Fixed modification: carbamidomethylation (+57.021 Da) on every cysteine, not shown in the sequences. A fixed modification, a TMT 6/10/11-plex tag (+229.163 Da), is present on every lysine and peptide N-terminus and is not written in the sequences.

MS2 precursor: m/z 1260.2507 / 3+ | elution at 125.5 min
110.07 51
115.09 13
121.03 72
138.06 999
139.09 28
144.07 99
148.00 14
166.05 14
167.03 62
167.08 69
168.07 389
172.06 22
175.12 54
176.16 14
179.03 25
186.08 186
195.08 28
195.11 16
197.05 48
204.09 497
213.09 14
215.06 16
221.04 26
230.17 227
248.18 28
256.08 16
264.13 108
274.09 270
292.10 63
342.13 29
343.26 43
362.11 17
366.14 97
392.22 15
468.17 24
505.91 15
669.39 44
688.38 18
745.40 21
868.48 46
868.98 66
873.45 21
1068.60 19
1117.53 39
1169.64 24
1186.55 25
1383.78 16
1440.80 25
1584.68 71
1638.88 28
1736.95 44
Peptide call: LSEEGQEDS[Phospho]GPEDPPS[Phospho]PPTGTLTTAVQPFHLR (good)
Mods: phosphorylation on S9 and phosphorylation on S16 | Formula: C154[13C]4H247N40[15N]O62P2 | Monoisotopic mass: 3777.7015 Da | Mass error: +7.6 ppm | Intensity explained: 20% | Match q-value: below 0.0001 | Taxon: Mus musculus | Measured neutral mass: 3777.730 Da | Residues whose order the peaks leave open: S2-E4, E7-D8, S9-S16, P18-T19, T21-L22, T24-Q27, P28-L31
Annotated peaks:
110.07: immonium H
175.12: y1
230.17: whole tag
343.26: b1
669.39: y5
688.38: b4
745.40: b5
868.48: y16^2
868.98: y16^2+i
873.45: b6
1068.60: y9
1117.53: b8
1169.64: y10
1186.55: b9-98
1383.78: y12
1440.80: y13
1584.68: b13-98
1638.88: y15

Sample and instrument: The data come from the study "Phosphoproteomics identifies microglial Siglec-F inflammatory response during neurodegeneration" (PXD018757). The material is from Mus musculus. Sample conditions: method: TMT labelled, phosphopeptide enrichment, LC-MS/MS. The sample was digested using trypsin. Fragmentation was done with HCD.